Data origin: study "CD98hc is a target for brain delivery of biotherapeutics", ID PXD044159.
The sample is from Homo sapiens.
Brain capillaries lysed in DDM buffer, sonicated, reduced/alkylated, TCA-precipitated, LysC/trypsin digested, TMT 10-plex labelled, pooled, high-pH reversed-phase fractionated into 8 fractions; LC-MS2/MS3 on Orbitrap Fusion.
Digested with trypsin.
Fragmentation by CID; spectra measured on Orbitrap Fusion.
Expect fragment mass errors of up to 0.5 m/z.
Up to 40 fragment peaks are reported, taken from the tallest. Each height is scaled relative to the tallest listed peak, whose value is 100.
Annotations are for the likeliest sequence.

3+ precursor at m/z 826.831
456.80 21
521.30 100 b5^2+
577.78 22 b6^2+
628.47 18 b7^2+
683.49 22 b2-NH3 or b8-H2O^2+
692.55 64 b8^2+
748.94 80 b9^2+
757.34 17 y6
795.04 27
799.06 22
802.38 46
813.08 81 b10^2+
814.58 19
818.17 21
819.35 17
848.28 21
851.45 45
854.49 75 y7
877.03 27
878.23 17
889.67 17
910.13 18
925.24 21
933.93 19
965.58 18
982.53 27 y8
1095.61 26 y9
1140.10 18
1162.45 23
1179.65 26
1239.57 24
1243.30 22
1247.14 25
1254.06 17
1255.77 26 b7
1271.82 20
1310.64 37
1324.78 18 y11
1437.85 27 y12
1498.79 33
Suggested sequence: (tmt)-LK(tmt)PEDITQIQPQQ(deam)LVLR 60%; or (tmt)-LK(tmt)PEDITQIQPQ(deam)QLVLR 30%
Too few site-determining ions to place the modification firmly.
Protein match: Integrin beta-1 (ITGB1, P05556)